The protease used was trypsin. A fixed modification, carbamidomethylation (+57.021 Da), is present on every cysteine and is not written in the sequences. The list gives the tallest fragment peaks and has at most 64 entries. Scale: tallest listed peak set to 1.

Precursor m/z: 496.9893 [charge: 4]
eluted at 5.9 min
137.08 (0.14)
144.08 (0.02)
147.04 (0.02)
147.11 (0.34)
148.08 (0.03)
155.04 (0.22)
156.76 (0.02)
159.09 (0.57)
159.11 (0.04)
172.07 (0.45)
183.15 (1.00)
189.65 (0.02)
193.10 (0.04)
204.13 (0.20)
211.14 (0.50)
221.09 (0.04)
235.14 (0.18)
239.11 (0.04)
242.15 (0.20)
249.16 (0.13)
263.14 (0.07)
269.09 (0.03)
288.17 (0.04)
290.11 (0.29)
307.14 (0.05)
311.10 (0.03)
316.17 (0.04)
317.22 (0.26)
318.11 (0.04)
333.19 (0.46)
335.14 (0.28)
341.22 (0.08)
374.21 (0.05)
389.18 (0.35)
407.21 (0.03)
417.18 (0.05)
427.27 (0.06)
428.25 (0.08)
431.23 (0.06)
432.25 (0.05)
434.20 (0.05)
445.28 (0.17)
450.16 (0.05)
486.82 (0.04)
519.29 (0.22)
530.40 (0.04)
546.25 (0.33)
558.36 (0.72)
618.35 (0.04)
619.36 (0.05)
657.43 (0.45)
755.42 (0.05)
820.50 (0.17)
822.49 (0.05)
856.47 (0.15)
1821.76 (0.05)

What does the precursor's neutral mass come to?
(m/z − 1.00728) × 4 = 1983.928 Da.

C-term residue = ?
That is lysine (K).

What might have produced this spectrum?
1) PLYGDNGSGMHTHVSVWK - 0.99

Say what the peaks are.
144.08 -> NG-CO internal, 147.11 -> y1, 159.09 -> immonium W, 172.07 -> NG internal, 183.15 -> a2, 193.10 -> YG-CO internal, 211.14 -> b2, 221.09 -> YG internal, 239.11 -> HT internal, 316.17 -> y2-NH3, 333.19 -> y2, 374.21 -> b3, 431.23 -> b4, 432.25 -> y3, 450.16 -> YGDN internal, 519.29 -> y4, 546.25 -> b5, 618.35 -> y5, 755.42 -> y6, 856.47 -> y7

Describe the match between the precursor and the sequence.
Theory gives m/z 496.9888; the error is then +1.0 ppm.

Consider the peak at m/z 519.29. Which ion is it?
The ion y4 gives the peak at m/z 519.29; it corresponds to the last 4 residues (SVWK), charge 1+.

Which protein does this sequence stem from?
Glutamine synthetase (glnA, P94845, Helicobacter pylori), residues 269 to 286.